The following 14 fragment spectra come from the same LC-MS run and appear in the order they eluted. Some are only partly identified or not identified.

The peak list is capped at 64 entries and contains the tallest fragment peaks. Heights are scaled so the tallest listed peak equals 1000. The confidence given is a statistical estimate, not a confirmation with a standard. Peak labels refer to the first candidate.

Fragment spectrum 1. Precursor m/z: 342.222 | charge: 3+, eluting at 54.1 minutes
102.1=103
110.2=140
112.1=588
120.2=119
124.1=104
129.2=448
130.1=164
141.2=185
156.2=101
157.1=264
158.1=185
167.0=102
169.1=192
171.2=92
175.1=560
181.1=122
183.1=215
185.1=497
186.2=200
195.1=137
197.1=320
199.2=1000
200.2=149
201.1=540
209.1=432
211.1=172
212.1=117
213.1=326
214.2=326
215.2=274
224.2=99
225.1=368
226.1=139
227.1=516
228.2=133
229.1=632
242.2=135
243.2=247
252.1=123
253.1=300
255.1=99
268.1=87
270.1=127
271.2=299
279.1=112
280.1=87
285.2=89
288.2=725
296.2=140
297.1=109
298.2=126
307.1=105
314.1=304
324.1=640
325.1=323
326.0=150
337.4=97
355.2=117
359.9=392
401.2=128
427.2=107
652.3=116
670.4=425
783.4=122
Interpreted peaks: 157.1 is y1-H2O, 175.1 is y1, 201.1 is y3++, 214.2 is a2, 224.2 is b2-H2O, 242.2 is b2, 270.1 is y2-H2O, 271.2 is y2-NH3, 288.2 is y2, 307.1 is y5++, 355.2 is b3, 401.2 is y3, 670.4 is y6, 783.4 is y7
Call: KLLGE(-18.01)TLLR - possible, 45%; KLLGET(-18.01)LLR - possible, 40%
The peaks do not settle the modification site.
Neutral mass: 1023.644 Da

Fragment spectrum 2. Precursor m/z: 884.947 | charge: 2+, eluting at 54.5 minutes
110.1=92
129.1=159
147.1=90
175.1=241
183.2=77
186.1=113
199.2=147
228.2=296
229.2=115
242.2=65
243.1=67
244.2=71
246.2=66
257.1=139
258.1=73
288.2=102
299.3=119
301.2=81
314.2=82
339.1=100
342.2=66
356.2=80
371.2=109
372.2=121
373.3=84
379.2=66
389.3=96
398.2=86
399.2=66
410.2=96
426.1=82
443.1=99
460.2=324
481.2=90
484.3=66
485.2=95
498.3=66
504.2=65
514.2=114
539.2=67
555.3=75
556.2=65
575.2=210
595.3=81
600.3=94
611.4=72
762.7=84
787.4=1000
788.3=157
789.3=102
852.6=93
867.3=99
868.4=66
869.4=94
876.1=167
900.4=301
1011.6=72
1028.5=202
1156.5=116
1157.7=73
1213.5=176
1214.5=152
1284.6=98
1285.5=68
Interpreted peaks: 175.1 is y1, 288.2 is y2, 339.1 is b4-NH3, 356.2 is b4, 371.2 is y3-H2O, 372.2 is y3-NH3, 389.3 is y3, 443.1 is y4-NH3, 460.2 is y4, 485.2 is b5, 539.2 is b6-NH3, 556.2 is b6, 575.2 is y5, 595.3 is b7-H2O, 787.4 is y7, 788.3 is y7 isotope, 869.4 is b9, 876.1 is prec-H2O++, 900.4 is y8, 1011.6 is y9-NH3, 1028.5 is y9, 1156.5 is y10, 1157.7 is y10 isotope, 1213.5 is y11, 1214.5 is y11 isotope, 1284.6 is y12, 1285.5 is y12 isotope
Call: LNAGQ(+0.98)AGQQLPDDATLR - likely, 80%; LN(+0.98)AGQAGQQLPDDATLR - unlikely, 10%; LNAGQAGQ(+0.98)QLPDDATLR - unlikely, 5%
The peaks do not settle the modification site.
Neutral mass: 1767.879 Da

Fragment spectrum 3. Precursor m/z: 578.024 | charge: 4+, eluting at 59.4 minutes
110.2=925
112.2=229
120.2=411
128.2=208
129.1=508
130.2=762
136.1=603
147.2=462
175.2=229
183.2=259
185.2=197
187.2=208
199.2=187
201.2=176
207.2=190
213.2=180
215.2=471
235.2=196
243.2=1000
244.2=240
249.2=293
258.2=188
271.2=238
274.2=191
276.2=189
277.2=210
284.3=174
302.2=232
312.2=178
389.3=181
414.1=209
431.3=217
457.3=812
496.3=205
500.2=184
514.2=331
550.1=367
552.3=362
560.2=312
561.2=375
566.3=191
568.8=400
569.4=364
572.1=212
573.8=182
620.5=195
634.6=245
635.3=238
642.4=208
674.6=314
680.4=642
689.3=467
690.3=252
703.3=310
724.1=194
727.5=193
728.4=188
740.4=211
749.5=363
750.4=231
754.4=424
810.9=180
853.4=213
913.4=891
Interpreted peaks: 110.2 is immonium H, 112.2 is a1, 120.2 is immonium F, 129.1 is y1-H2O, 136.1 is immonium Y, 147.2 is y1, 243.2 is a2, 258.2 is y2-H2O, 271.2 is b2, 276.2 is y2, 389.3 is y3, 457.3 is b7++, 500.2 is b4, 552.3 is y4, 561.2 is y14+++, 566.3 is y10++, 573.8 is prec-H2O++++, 680.4 is y17+++, 689.3 is y5, 690.3 is y5 isotope, 724.1 is y18+++, 754.4 is b13++, 810.9 is b14++, 913.4 is b7
Call: (+26.02)-IMNDEHFQHGGTNIHYLEK - probable, 85%; anything else - unlikely, 15%
Monoisotopic mass: 2308.0695 Da
Neutral mass: 2308.067 Da
Residues the ladder does not order: N3-D4, H6-F7, Q8-H9, G10-N13

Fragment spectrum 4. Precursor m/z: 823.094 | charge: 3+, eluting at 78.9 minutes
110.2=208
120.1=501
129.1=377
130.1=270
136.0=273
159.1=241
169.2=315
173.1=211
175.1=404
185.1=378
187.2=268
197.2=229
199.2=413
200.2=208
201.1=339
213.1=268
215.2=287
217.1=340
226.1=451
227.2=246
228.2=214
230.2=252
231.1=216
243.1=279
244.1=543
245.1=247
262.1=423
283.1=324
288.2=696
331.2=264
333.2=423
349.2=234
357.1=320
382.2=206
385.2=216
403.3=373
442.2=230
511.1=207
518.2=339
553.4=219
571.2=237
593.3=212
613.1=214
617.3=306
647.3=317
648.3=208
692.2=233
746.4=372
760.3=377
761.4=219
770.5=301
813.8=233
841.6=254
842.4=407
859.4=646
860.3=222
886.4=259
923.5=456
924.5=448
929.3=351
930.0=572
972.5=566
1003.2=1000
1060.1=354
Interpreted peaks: 173.1 is a2, 175.1 is y1, 201.1 is b2, 288.2 is y2, 385.2 is y3-H2O, 403.3 is y3, 518.2 is y4 or b5, 593.3 is y10++, 617.3 is y5, 746.4 is y6, 859.4 is y7, 860.3 is y7 isotope, 972.5 is y8
Call: SLSETATQAPQPANVLLEVN(+0.98)DLR - probable, 90%
Chemical formula: C105H175N29O39
Monoisotopic mass: 2466.2602 Da
Neutral mass: 2466.260 Da
Residues the ladder does not order: S1-L2, S3-A13, N14-V15, V19-N20

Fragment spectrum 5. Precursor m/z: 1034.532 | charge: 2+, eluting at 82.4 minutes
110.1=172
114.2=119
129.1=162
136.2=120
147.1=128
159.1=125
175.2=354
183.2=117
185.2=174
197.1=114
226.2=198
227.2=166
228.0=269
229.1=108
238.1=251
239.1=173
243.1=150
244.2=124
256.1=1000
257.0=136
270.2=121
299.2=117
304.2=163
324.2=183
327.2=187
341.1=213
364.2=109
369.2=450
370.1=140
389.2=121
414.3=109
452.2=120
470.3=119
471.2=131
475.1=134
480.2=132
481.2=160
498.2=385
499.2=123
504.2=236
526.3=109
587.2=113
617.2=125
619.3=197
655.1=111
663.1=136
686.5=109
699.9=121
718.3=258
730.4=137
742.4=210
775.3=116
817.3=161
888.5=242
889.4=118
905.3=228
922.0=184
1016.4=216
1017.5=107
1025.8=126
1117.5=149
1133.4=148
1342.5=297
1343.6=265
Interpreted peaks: 175.2 is y1, 228.0 is a2, 238.1 is b2-H2O, 256.1 is b2, 304.2 is y2, 341.1 is a3, 369.2 is b3, 370.1 is b3 isotope, 470.3 is a4, 480.2 is b4-H2O, 481.2 is b4-NH3, 498.2 is b4, 499.2 is b4 isotope, 504.2 is y4, 619.3 is y5, 718.3 is y6, 817.3 is y7, 888.5 is y8, 889.4 is y8 isotope, 1016.4 is y9, 1017.5 is y9 isotope, 1025.8 is prec-H2O++, 1117.5 is y10
Call: (+42.01)-VNIEIDPQTQAVVDTVER - probable, 85%; anything else - unlikely, 15%
Chemical formula: C88H146N24O33
Monoisotopic mass: 2067.0484 Da
Neutral mass: 2067.049 Da
Residues the ladder does not order: V1-N2, I5-Q8, T15-V16

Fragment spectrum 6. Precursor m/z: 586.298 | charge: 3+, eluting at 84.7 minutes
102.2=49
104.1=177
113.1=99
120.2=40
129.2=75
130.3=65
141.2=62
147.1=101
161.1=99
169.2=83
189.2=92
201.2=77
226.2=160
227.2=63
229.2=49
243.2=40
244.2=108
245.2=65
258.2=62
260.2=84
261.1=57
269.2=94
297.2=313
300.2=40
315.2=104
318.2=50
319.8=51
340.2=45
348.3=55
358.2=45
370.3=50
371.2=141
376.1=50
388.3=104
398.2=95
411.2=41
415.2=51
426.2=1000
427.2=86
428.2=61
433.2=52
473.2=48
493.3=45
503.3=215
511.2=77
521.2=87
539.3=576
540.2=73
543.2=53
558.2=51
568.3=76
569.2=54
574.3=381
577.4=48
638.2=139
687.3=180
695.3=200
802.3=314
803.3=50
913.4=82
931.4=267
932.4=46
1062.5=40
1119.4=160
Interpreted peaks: 104.1 is immonium M, 141.2 is a2, 147.1 is y1, 169.2 is b2, 226.2 is b3, 260.2 is y2, 269.2 is a4, 297.2 is b4, 348.3 is b8++, 370.3 is y3-H2O, 371.2 is y3-NH3, 388.3 is y3, 398.2 is a5, 426.2 is b5, 427.2 is b5 isotope, 503.3 is y4, 521.2 is b6-H2O, 539.3 is b6, 540.2 is b6 isotope, 574.3 is y5, 638.2 is b7, 687.3 is y6, 695.3 is b8, 802.3 is y7, 803.3 is y7 isotope, 913.4 is y8-H2O, 931.4 is y8, 932.4 is y8 isotope, 1062.5 is y9, 1119.4 is y10
Call: (+26.02)-AAGAELVGMEDLADQIK - probable, 90%
Monoisotopic mass: 1755.8713 Da
Neutral mass: 1755.872 Da
Residues the ladder does not order: A1-A2

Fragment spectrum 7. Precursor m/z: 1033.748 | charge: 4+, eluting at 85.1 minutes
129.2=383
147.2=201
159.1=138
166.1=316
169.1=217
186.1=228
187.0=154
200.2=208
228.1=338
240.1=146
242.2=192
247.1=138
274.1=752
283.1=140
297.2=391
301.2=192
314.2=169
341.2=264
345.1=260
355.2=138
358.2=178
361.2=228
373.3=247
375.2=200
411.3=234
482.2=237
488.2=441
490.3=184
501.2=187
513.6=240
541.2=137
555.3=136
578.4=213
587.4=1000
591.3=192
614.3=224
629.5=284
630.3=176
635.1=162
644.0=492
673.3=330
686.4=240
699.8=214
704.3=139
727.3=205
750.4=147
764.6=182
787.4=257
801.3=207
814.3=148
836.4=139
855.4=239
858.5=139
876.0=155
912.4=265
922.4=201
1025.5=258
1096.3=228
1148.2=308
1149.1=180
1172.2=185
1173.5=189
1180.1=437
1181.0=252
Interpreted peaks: 129.2 is y1-H2O, 147.2 is y1, 159.1 is b2, 242.2 is y2-H2O, 274.1 is b3, 345.1 is a4, 355.2 is b4-H2O, 361.2 is y3, 373.3 is b4, 488.2 is b5, 490.3 is y4, 591.3 is y5, 673.3 is b7, 686.4 is y6-H2O, 704.3 is y6, 787.4 is y21+++, 912.4 is b10, 922.4 is y8, 1096.3 is y19++, 1180.1 is y21++
Call: TGDVDGKPAAGGM(+31.99)LLQVMPAQNAQAEDFDHLAM(+15.99)LTETIK - unlikely, 20%; TGDVDGKPAAGGMLLQVM(+31.99)PAQNAQAEDFDHLAM(+15.99)LTETIK - unlikely, 15%; anything else - likely, 65%
The peaks do not settle the modification site.
Neutral mass: 4130.963 Da

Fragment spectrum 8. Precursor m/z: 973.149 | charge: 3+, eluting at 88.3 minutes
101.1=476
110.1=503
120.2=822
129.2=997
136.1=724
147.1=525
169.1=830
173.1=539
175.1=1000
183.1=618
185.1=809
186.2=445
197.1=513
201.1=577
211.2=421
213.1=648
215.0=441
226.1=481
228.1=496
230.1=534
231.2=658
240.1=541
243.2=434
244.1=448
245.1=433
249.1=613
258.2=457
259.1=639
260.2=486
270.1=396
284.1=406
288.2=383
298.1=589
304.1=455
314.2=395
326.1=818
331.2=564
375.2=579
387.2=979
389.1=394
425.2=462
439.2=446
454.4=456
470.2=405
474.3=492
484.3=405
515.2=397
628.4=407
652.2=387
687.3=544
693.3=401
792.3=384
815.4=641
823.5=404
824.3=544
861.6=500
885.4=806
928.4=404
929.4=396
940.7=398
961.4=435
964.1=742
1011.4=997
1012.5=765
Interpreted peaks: 110.1 is immonium H, 120.2 is immonium F, 175.1 is y1, 249.1 is a2, 304.1 is y2, 375.2 is y3, 474.3 is y4, 687.3 is y6, 693.3 is y14++, 815.4 is y7, 861.6 is y17++, 961.4 is y19++, 1011.4 is y9, 1012.5 is y9 isotope
Call: EFQQLDFSSLHLSAGGGMPVQNVVAER selected as M+1 - probable, 90%
Chemical formula: C127H198N36O41S
Monoisotopic mass: 2915.4236 Da
Neutral mass: 2916.425 Da (M+1 peak)
Residues the ladder does not order: E1-S8, S9-L10, H11-S13, A14-M18, P19-V20, N22-V23

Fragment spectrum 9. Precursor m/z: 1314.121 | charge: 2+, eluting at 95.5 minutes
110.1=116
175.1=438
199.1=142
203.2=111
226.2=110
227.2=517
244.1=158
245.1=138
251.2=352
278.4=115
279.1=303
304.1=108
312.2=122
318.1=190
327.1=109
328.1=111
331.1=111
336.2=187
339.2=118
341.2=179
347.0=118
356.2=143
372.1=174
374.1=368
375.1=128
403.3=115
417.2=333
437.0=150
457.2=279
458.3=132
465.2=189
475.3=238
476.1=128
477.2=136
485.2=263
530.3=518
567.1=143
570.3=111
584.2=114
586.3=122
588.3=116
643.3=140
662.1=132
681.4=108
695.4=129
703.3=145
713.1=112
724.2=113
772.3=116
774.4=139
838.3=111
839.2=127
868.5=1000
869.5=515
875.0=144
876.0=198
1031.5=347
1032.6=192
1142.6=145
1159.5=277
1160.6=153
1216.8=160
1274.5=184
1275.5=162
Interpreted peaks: 175.1 is y1, 251.2 is a2, 279.1 is b2, 304.1 is y2, 318.1 is b3-H2O, 336.2 is b3, 417.2 is y3, 465.2 is b4, 530.3 is y4, 643.3 is y5, 772.3 is y6, 838.3 is b7, 1032.6 is y8
Call: FMGEPEFTIDNADQYPQ(+0.98)ILLER - possible, 55%; FMGEPEFTIDN(+0.98)ADQYPQILLER - unlikely, 25%; FMGEPEFTIDNADQ(+0.98)YPQILLER - unlikely, 15%
The peaks do not settle the modification site.
Neutral mass: 2626.227 Da

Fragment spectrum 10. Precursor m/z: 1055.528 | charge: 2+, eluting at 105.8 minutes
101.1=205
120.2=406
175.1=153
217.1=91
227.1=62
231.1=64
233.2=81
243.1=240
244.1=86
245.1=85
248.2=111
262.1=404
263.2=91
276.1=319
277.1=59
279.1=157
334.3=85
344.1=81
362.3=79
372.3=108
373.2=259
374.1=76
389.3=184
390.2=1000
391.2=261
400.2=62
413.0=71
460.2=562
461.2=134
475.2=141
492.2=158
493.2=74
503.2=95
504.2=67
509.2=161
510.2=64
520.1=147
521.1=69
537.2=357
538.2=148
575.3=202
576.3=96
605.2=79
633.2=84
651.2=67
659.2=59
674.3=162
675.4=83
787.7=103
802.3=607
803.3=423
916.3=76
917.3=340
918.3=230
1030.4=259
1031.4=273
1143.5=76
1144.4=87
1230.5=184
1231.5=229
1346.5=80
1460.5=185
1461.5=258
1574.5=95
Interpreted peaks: 175.1 is y1, 262.1 is b2, 276.1 is y2, 373.2 is b3-H2O, 389.3 is y3, 460.2 is y4, 461.2 is y4 isotope, 520.1 is b4-H2O, 575.3 is y5, 576.3 is y5 isotope, 633.2 is b5-H2O, 651.2 is b5, 674.3 is y6, 675.4 is y6 isotope, 802.3 is y8, 917.3 is y9, 918.3 is y9 isotope, 1030.4 is y10, 1143.5 is y11, 1230.5 is y12
Call: FNQ(+0.98)FINDSLLDGAVDALTR - possible, 55%; FNQFIN(+0.98)DSLLDGAVDALTR - unlikely, 25%; FN(+0.98)QFINDSLLDGAVDALTR - unlikely, 5%
The peaks do not settle the modification site.
Neutral mass: 2109.041 Da

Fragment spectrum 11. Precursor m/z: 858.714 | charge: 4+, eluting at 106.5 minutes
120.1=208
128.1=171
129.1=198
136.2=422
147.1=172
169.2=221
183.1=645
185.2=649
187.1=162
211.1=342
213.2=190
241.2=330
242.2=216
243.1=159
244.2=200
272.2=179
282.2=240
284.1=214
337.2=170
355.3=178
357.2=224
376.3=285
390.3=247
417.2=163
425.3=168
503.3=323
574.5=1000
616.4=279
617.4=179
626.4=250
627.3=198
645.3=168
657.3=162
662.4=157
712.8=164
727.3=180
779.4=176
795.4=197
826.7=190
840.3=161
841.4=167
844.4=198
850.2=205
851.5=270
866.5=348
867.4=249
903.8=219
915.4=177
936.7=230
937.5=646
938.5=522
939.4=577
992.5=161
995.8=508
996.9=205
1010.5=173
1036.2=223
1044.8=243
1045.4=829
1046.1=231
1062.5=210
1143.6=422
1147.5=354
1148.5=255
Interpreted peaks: 128.1 is a1, 129.1 is y1-H2O, 136.2 is immonium Y, 147.1 is y1, 241.2 is a2, 390.3 is y3 or y6++, 503.3 is y4, 574.5 is y10++, 616.4 is y5, 727.3 is b6, 779.4 is y6, 840.3 is b7, 866.5 is y7, 867.4 is y7 isotope, 903.8 is b15++, 937.5 is y8, 939.4 is b16++ or b25+++, 995.8 is b17++, 1036.2 is b18-H2O++, 1045.4 is b18++, 1143.6 is b20++, 1147.5 is y10, 1148.5 is y10 isotope
Call: (+42.01)-LIEEEALKENTQEVHAIVPVPIASYLLNEK - possible, 45%; anything else - possible, 55%
Neutral mass: 3430.827 Da

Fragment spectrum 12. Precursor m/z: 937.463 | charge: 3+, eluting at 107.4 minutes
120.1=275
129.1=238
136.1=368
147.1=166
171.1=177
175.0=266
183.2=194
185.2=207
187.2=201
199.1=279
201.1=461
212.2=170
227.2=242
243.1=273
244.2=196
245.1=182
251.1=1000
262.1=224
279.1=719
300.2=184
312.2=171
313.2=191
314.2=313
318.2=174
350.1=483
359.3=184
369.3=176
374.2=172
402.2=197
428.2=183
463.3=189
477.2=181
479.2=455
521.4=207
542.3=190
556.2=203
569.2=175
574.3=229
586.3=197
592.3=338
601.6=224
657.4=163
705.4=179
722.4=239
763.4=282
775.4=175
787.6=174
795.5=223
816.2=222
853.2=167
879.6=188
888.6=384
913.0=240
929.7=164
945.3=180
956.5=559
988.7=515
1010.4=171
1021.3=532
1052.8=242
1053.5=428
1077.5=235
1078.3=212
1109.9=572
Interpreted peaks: 136.1 is immonium Y, 175.0 is y1, 201.1 is y3++, 251.1 is a2, 279.1 is b2, 350.1 is b3, 479.2 is b4, 569.2 is y14+++, 574.3 is b5-H2O, 592.3 is b5, 705.4 is b6, 853.2 is y14++, 879.6 is y15-H2O++, 888.6 is y15++, 945.3 is y16++, 988.7 is y17++, 1053.5 is y18++, 1109.9 is y19++
Call: DYAELLESIADRPDAEMLQTM(+15.99)LLR selected as M+1 - possible, 55%; DYAELLESIADRPDAEM(+15.99)LQTMLLR selected as M+1 - possible, 40%
The peaks do not settle the modification site.
Neutral mass: 2809.367 Da (M+1 peak)

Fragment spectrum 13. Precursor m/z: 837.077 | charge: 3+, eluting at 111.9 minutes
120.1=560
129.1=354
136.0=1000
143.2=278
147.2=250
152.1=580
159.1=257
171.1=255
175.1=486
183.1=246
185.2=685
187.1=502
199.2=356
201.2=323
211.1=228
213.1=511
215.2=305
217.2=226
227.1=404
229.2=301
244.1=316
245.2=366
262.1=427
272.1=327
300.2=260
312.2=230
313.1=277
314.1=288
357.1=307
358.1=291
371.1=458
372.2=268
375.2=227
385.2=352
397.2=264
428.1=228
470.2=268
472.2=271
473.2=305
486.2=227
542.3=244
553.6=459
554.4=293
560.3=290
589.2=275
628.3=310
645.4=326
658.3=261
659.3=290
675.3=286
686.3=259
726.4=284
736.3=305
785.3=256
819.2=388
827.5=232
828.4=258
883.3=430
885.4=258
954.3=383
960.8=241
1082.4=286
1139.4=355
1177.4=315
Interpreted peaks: 120.1 is immonium F, 175.1 is y1, 185.2 is a2, 213.1 is b2, 314.1 is b3, 385.2 is b4, 470.2 is a5, 675.3 is y13++, 686.3 is b13++, 726.4 is b7, 736.3 is y6, 819.2 is y16++, 883.3 is y7, 954.3 is y8, 1082.4 is y10, 1139.4 is y11
Call: IVTALDIM(+15.99)TEGPLGGAAFNNEFGR - probable, 90%
Chemical formula: C110H173N29O36S
Monoisotopic mass: 2508.2319 Da
Neutral mass: 2508.209 Da
Residues the ladder does not order: I1-V2, L5-I7, T9-G11, P12-L13, G15-A16, N19-G23

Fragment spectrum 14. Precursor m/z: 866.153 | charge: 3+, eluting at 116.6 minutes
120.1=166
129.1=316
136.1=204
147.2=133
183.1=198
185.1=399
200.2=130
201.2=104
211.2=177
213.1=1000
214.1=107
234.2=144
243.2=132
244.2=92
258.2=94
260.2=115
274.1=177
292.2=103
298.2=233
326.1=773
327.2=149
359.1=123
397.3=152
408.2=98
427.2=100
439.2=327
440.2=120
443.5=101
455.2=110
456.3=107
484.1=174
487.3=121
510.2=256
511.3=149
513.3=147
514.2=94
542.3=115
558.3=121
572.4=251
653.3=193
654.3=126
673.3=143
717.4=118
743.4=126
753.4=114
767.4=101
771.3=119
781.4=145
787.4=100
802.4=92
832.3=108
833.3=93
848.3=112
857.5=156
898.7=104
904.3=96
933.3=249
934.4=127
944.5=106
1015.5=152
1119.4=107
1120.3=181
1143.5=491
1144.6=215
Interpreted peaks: 129.1 is y1-H2O, 136.1 is immonium Y, 147.2 is y1, 185.1 is a2, 213.1 is b2, 260.2 is y2, 298.2 is a3, 326.1 is b3, 359.1 is y6++, 439.2 is b4, 440.2 is b4 isotope, 487.3 is y4, 510.2 is b5, 572.4 is y10++, 673.3 is b6, 717.4 is y6, 832.3 is y7 or b16++, 898.7 is y17++, 933.3 is y8, 934.4 is y8 isotope, 1143.5 is y10, 1144.6 is y10 isotope
Call: (+26.02)-DALLAYKPGILSGQPLTDMVNLLK - probable, 90%
Monoisotopic mass: 2595.4346 Da
Protein match: Virion structural protein (SPN3US_0143, G5DEN6)
Taxon: Salmonella phage
Neutral mass: 2595.437 Da
Residues the ladder does not order: D1-A2, P8-Q14, P15-L16, T17-D18, M19-V20, N21-L22

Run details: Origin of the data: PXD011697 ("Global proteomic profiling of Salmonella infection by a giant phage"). Sample species: Salmonella phage SPN3US. The digesting enzyme was trypsin. The mass spectrometer used for acquisition was Orbitrap Fusion Lumos. Fragment masses are of low resolution, good to about 0.5 m/z.